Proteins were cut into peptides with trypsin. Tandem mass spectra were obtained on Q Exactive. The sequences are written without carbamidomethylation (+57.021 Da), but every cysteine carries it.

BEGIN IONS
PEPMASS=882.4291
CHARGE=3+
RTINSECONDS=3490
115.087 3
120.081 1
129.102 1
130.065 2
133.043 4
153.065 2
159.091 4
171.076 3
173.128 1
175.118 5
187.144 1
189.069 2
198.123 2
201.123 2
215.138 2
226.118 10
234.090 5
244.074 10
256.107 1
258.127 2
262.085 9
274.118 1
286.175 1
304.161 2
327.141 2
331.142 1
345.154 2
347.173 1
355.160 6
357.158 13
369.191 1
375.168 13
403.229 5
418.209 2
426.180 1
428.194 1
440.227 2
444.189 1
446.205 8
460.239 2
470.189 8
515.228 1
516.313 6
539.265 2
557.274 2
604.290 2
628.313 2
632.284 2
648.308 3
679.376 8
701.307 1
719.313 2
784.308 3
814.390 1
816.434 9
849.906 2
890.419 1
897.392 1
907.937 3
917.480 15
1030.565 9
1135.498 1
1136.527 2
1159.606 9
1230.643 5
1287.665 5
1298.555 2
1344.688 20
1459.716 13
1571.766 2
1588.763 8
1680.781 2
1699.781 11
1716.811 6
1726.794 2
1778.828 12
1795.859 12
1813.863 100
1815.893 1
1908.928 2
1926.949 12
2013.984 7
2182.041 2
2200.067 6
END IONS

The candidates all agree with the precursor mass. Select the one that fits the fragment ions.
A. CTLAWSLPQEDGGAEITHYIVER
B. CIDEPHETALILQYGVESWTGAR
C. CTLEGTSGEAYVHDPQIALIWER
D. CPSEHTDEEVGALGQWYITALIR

A

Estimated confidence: confident
Fragment ions:
133.043,a1
159.091,Imm-W
173.128,int SL-28
175.118,y1
187.144,int TL-28
198.123,int PQ-28
201.123,int SL
215.138,int TL
226.118,int PQ
234.090,a2
244.074,b2-18
256.107,int WS-18
262.085,b2
274.118,int WS
286.175,int TLA
304.161,y2
345.154,int AWS
347.173,a3
355.160,int PQE
357.158,b3-18
375.168,b3
403.229,y3
418.209,a4
428.194,b4-18
446.205,b4
470.189,int PQED
516.313,y4
604.290,a5
632.284,b5
679.376,y5
701.307,b6-18
719.313,b6
814.390,b7-18
816.434,y6
849.906,y15-18^2+
917.480,y7
1030.565,y8
1159.606,y9
1230.643,y10
1287.665,y11
1344.688,y12
1459.716,y13
1588.763,y14
1699.781,y15-17
1716.811,y15
1795.859,y16-18
1813.863,y16
1908.928,y17-18
1926.949,y17
2013.984,y18
2182.041,y19-18
2200.067,y19